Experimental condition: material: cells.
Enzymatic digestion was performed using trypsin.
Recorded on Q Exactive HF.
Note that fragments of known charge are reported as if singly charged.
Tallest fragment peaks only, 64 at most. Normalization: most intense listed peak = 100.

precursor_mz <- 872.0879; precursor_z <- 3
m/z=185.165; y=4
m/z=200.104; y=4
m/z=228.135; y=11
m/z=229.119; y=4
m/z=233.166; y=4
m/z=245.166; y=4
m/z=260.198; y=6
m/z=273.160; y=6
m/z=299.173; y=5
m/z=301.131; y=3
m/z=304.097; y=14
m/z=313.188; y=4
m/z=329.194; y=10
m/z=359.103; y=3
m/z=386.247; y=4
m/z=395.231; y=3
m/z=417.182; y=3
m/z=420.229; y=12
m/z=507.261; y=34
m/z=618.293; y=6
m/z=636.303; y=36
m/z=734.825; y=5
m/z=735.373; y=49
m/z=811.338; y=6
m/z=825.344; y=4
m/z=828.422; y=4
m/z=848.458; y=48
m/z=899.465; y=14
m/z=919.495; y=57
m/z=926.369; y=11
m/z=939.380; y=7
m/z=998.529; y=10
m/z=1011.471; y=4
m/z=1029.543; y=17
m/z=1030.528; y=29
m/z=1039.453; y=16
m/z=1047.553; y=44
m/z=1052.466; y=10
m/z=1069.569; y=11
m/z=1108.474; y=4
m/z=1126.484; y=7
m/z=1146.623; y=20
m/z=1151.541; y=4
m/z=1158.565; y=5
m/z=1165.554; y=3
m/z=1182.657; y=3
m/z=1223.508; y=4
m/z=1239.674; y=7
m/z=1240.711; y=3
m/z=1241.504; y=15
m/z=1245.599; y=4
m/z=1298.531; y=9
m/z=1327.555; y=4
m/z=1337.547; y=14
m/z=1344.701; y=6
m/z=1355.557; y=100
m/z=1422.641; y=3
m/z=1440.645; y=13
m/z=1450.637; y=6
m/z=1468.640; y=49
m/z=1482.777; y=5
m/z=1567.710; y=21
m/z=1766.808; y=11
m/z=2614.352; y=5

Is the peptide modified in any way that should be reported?
Yes, report carbamidomethylation on C23.

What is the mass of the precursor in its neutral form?
2613.242 Da, found by subtracting 1.00728 from the m/z and multiplying the difference by 3.

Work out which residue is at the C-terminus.
Lysine, written K.

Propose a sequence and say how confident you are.
DGMIDAAHDLSDGGLVQALVESC(cam)LK
Conf.: very high
Other contenders: n/a

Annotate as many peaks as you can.
b_14 = 1355.557 | y_8 = 919.495 | y_6 = 735.373 | b_15 = 1468.640 | y_7 = 848.458 | y_9 = 1047.553 | y_5 = 636.303 | y_4 = 507.261 | y_9-17 = 1030.528 | b_16 = 1567.710 | y_10 = 1146.623 | y_9-18 = 1029.543 | b_10 = 1039.453 | b_12 = 1241.504 | b_14-18 = 1337.547 | b_3 = 304.097 | a_15 = 1440.645 | y_3 = 420.229 | VQ internal = 228.135 | b_18 = 1766.808 | b_9 = 926.369 | b_13 = 1298.531 | b_11 = 1126.484 | y_5-18 = 618.293 | b_15-18 = 1450.637 | b_8 = 811.338 | y_2 = 260.198 | VQA internal = 299.173 | b_15^2+ = 734.825 | QA internal = 200.104 | b_11-18 = 1108.474 | QAL internal = 313.188 | b_12-18 = 1223.508 | ID internal = 229.119 | a_14 = 1327.555 | b_4 = 417.182

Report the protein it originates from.
Phosphoribosylformylglycinamidine synthase subunit PurL (purL, A0ABY3Z3V4), residues 638 to 662.

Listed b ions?
b3, b4, b8, b9, b10, b11, b12, b13, b14, b15, b16 and b18.

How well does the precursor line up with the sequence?
Theoretical m/z 872.0878; mass error +0.2 ppm.